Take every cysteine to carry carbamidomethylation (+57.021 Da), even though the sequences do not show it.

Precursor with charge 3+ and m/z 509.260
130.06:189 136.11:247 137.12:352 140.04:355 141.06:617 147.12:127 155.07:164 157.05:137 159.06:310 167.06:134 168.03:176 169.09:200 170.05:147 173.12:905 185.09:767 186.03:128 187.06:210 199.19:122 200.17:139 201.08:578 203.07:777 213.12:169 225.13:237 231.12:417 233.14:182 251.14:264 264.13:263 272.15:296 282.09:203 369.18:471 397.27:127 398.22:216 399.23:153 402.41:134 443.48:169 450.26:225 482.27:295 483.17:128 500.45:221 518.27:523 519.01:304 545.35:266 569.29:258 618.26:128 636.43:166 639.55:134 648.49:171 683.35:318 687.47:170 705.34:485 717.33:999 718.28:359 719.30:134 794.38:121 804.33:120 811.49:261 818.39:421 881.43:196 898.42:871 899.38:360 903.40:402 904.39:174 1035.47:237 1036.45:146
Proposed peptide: TEFLHSQNSLSPR[Label:13C(6)15N(4)] (0.99)
PTMs: a heavy SILAC label on R13 | Molecular formula: C59[13C]6H102N16[15N]4O22 | Theoretical neutral mass: 1524.7560 Da | Intensity explained: 39% | Bonds covered: 10 of 12 | From protein: Signal-induced proliferation-associated protein 1 (SIPA1, Q96FS4) | Protein positions: 829-841 | Protein's organism: Homo sapiens | Residues whose order the peaks leave open: T1-E2, F3-L4
Peak labels:
- 898.42: y8
- 203.07: a2
- 185.09: y1
- 518.27: y9^2
- 369.18: y3
- 231.12: b2
- 899.38: y8 isotope
- 683.35: y6
- 482.27: y4
- 264.13: y2-18
- 811.49: y7
- 569.29: y5
- 1035.47: y9
- 282.09: y2
- 881.43: y8-17
- 168.03: y1-17
- 648.49: y11^2
- 213.12: b2-18
- 1036.45: y9 isotope
- 167.06: y1-18
- 483.17: y4 isotope
- 794.38: y7-17

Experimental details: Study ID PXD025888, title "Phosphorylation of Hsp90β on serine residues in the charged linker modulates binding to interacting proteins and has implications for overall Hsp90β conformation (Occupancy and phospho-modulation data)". The sample under study is from Homo sapiens. The mass spectrometer was Orbitrap Fusion. Expect fragment mass errors of up to 0.5 m/z.